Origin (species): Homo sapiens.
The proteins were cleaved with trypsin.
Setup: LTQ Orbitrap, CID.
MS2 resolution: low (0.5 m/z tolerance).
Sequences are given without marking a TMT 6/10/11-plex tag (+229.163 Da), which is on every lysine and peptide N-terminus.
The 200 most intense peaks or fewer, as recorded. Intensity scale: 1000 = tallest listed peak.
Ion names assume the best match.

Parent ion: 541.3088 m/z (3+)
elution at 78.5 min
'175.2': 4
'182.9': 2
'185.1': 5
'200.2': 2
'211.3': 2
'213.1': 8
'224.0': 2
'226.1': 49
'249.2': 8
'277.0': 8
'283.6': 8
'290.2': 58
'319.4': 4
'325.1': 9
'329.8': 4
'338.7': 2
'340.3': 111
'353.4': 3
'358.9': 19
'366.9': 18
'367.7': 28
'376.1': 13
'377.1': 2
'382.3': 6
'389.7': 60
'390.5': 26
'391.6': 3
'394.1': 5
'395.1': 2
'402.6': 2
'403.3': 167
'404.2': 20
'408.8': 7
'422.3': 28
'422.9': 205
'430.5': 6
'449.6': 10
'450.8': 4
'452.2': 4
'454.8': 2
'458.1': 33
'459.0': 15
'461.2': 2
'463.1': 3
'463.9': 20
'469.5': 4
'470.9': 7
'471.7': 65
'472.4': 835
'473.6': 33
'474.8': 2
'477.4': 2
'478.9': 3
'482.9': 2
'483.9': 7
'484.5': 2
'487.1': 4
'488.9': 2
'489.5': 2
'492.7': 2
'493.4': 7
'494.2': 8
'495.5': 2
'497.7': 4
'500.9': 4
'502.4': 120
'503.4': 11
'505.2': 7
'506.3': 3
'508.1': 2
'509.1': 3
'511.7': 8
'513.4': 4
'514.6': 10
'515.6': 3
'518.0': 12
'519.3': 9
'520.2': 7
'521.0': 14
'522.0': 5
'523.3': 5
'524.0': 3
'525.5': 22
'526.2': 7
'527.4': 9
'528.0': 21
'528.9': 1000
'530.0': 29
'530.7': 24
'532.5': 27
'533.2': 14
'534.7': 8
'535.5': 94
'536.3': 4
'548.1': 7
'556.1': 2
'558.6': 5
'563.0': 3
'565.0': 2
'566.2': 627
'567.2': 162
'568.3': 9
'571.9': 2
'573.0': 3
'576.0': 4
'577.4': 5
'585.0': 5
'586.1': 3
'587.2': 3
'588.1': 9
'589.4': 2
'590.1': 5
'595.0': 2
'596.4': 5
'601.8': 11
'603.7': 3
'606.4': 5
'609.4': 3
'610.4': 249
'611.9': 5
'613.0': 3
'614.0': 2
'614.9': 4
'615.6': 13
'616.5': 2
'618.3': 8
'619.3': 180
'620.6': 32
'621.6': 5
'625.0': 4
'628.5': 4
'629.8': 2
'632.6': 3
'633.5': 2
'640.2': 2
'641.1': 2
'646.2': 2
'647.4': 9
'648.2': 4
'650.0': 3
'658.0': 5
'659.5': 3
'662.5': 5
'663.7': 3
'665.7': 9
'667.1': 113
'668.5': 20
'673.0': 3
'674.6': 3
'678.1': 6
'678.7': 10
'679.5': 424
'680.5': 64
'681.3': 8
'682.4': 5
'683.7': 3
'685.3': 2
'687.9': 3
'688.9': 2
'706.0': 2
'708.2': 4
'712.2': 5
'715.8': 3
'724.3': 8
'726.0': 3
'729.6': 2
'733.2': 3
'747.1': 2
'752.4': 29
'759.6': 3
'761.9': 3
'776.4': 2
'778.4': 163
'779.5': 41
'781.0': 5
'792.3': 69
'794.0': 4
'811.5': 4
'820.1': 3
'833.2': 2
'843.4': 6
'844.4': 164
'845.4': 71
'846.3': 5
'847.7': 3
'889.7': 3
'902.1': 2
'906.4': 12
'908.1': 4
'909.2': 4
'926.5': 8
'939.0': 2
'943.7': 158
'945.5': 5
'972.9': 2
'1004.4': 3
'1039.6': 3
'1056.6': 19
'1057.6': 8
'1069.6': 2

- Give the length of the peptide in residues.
  Peptide length = 11 residues.

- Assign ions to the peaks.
  b7 2+ = 528.9 | b6 2+ or b2 = 472.4 | y4 = 566.2 | y5 = 679.5 | b8 2+ = 610.4 | b5 2+ = 422.9 | b3 = 619.3 | y3 = 403.3 | b5 = 844.4 | y6 = 778.4 | y4 13C = 567.2 | b6 = 943.7 | y8 2+ = 502.4 | b9 2+ = 667.1 | y5 2+ = 340.3 | prec-H2O 3+ = 535.5 | b5 13C = 845.4 | y5 13C = 680.5 | y6 2+ = 389.7 | y2 = 290.2 | y6 13C = 779.5 | y3 13C = 404.2

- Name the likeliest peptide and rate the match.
  LEFPQVLYLDR, near certain

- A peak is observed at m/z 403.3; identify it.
  At m/z 403.3 the ion is y3, which denotes the last 3 residues (LDR), charge 1+.

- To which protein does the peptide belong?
  Ubiquitin carboxyl-terminal hydrolase 25 (USP25, Q9UHP3), residues 393 to 403.

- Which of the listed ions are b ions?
  b3, b5, b6, b7, b8 and b9.